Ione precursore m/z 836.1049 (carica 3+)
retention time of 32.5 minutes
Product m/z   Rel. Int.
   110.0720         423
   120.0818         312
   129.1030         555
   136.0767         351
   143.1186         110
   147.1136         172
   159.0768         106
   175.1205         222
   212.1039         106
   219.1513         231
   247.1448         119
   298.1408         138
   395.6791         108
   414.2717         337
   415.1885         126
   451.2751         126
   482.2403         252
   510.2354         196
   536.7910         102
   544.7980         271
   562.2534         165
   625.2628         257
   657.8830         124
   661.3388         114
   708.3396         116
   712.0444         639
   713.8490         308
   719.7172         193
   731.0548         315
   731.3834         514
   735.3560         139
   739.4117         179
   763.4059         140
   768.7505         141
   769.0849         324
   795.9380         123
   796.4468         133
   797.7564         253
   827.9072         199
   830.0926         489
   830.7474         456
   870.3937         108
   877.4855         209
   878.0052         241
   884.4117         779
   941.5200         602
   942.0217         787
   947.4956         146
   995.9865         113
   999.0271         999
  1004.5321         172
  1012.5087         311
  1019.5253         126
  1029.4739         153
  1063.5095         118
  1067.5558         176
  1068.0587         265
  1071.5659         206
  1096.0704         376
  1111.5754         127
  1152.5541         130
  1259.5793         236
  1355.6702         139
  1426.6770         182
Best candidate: DSLGHDGAYIYILPPSRAELYR (prob. 0.99)
Mods: none
Elemental formula: C114H172N30O34
Theoretical neutral mass: 2505.2652 Da
Mass error: +11.0 ppm
Intensity explained: 53%
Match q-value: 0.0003
Order not fixed by the main ion series: G7-A8, P14-E19, L20-Y21
Assigned peaks: 110.0720 [immonium H], 136.0767 [immonium Y], 175.1205 [y1], 298.1408 [b3-H2O], 451.2751 [y3], 482.2403 [a5], 510.2354 [b5], 544.7980 [y9^2+], 625.2628 [b6], 657.8830 [y11^2+], 731.0548 [y19^3+], 731.3834 [y19^3+ iso1], 739.4117 [y12^2+], 768.7505 [y20^3+], 769.0849 [y20^3+ iso1], 795.9380 [y13^2+], 796.4468 [y13^2+ iso1], 797.7564 [y21^3+], 830.0926 [precursor-H2O^3+], 877.4855 [y14^2+], 941.5200 [y16^2+], 942.0217 [y16^2+ iso1], 999.0271 [y17^2+], 1019.5253 [b19-H2O^2+], 1029.4739 [b10], 1067.5558 [y18^2+], 1068.0587 [y18^2+ iso1], 1071.5659 [y9-NH3], 1096.0704 [y19^2+]

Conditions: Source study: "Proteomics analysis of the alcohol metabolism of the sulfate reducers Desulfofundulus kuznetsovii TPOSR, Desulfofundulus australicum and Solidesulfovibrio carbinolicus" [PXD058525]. The peptides result from digestion with trypsin. MS/MS on Orbitrap Exploris 480, fragmentation by HCD.